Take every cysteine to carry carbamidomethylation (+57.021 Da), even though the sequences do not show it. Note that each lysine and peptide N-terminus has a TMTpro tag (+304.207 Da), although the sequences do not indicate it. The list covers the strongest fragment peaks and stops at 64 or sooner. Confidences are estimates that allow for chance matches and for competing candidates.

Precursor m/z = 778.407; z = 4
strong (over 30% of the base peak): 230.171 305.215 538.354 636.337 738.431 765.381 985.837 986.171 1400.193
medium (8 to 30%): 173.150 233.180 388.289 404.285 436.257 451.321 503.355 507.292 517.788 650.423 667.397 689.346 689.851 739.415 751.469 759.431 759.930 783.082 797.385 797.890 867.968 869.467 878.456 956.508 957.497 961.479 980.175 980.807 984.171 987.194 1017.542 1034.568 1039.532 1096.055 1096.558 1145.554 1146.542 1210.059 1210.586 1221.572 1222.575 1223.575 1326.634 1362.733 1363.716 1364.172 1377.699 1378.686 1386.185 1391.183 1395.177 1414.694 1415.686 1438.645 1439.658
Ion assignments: 451.321 y1 +K | 538.354 y2 +S | 667.397 y3 +E | 738.431 y4 +A | 956.508 y6 +SM | 759.431 y8^2 +KE | 436.257 b1 +M | 507.292 b2 +A | 636.337 b3 +E | 765.381 b4 +E | 1034.568 b6 +LR | 517.788 b6^2 | 1377.699 b9 +PMD | 689.346 b9^2 | 797.385 b11^2 +TD | 1017.542 b6-NH3 | 305.215 tag ion | 689.851 b9^2+i | 759.930 y8^2+i | 797.890 b11^2+i
Likeliest peptide: MAEELRPMDTDKESMAESK
Probability correct: 99%
Mods: only the fixed ones
Molecular formula: C112[13C]21H223N27[15N]6O44S3
Calculated mass: 3109.5915 Da
From protein: Protein O-GlcNAcase (Oga, Q9EQQ9)
Protein positions: 492-510
Species: Mus musculus
Precursor neutral mass: 3109.599 Da
Residues the ladder does not order: L5-R6, P7-D9, T10-D11, K12-E13, S14-M15

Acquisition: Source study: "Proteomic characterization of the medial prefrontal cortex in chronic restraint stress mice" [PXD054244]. Origin (species): Mus musculus. Sample conditions: material: medial prefrontal cortex. Digestion protease: trypsin. MS used: Orbitrap Fusion Lumos.